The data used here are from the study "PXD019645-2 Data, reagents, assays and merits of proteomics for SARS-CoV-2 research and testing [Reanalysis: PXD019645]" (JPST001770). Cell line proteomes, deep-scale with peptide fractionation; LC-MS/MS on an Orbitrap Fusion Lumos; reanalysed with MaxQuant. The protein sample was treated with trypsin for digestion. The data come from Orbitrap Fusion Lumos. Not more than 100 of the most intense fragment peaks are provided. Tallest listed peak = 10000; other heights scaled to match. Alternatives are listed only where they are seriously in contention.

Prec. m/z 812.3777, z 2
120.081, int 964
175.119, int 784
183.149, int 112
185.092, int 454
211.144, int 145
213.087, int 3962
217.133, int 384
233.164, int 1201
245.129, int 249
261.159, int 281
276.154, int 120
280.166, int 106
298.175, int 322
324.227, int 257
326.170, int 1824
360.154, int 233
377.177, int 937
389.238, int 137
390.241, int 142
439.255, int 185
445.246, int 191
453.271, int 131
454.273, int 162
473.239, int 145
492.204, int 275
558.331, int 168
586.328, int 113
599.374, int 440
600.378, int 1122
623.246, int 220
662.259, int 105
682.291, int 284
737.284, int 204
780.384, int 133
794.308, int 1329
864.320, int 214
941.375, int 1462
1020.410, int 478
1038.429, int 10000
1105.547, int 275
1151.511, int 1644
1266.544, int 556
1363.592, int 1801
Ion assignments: 175.12 y1+, 377.18 y3+, 492.20 y4+, 623.25 y5+, 737.28 y6+, 794.31 y7+, 941.38 y8+, 1038.43 y9+, 1151.51 y10+, 1266.54 y11+, 1363.59 y12+, 261.16 b2+, 473.24 b4+, 586.33 b5+, 360.15 y3-NH3+, 1020.41 y9-H2O+, 233.16 a2+, 445.25 a4+, 558.33 a5+, 183.15 LP-CO internal, 185.09 PD-CO internal, 211.14 LP internal, 213.09 PD internal, 217.13 FP-CO internal, 245.13 FP internal, 326.17 PDL internal, 662.26 PFGNMD internal, 120.08 imm. F
ID: LFPDLPFGNMDSDR
Posterior probability: 99%
Modifications: none
Precursor mass error: +0.6 ppm
Explained intensity: 88%
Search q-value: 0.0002
Measured neutral mass: 1622.741 Da
Residues the ladder does not order: L1-F2, S12-D13